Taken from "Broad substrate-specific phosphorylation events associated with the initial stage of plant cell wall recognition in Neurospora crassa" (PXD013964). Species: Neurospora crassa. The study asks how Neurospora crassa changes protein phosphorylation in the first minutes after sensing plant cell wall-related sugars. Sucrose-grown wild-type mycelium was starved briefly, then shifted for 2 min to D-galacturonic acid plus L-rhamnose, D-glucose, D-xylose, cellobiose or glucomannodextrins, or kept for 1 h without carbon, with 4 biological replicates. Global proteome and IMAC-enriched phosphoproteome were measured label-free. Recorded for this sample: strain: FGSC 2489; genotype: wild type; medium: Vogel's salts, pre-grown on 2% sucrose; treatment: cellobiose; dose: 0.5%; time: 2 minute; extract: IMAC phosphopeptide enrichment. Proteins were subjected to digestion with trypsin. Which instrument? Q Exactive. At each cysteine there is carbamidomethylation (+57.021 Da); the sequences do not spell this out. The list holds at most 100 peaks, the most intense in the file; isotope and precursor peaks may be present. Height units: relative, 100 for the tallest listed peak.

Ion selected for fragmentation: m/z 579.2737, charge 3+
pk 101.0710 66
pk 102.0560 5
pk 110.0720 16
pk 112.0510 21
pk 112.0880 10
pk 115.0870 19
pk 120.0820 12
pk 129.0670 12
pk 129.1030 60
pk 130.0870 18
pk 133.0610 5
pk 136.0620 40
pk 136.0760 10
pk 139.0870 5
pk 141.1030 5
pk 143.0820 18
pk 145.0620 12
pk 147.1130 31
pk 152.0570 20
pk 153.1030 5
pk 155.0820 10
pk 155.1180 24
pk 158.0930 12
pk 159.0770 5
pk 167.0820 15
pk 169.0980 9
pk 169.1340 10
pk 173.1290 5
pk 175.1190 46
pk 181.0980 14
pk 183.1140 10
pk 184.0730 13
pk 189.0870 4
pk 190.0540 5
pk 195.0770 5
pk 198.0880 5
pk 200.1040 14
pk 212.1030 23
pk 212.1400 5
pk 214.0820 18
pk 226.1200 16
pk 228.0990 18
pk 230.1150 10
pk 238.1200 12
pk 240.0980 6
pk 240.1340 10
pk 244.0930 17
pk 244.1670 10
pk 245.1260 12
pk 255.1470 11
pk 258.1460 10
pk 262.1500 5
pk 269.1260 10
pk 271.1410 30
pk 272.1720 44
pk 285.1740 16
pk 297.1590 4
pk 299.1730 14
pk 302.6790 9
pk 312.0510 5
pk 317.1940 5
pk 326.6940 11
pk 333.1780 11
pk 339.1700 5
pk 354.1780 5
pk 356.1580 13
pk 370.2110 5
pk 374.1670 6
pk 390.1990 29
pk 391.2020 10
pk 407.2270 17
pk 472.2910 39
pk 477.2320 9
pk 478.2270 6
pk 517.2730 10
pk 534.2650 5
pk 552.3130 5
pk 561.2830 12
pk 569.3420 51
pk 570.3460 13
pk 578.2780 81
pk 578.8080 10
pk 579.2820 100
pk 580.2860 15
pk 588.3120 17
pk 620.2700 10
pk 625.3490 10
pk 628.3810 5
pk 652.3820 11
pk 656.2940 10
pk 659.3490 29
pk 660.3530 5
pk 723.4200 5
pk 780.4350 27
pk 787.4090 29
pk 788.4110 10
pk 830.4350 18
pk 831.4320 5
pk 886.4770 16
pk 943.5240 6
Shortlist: {"SGTQIDQQGAT(+79.97)PPLSR": 0.99}
Precursor mass error: +3.2 ppm | Matched intensity: 24% | Bond coverage: 6 of 15 | Protein match: Exocyst complex component Sec3 (NCU09869, V5IM27) | Residues: 196-211 | Protein's organism: Neurospora crassa | Neutral mass: 1734.799 Da | Stretches of unproven order: S1-G2, T3-Q4, I5-T11, P13-L14
Ions assigned: 101.07 (imm(Q)), 112.09 (imm(R-NH3)), 145.06 (b2), 158.09 (y1-NH3), 175.12 (y1), 228.10 (b3-H2O), 245.13 (y2-NH3), 262.15 (y2), 285.17 (y5^2+), 326.69 (y6-H3PO4^2+), 356.16 (b4-H2O), 374.17 (b4), 472.29 (y4), 552.31 (y5-NH3), 569.34 (y5), 570.35 (y5 iso1), 652.38 (y6-H3PO4), 723.42 (y7-H3PO4), 780.44 (y8-H3PO4)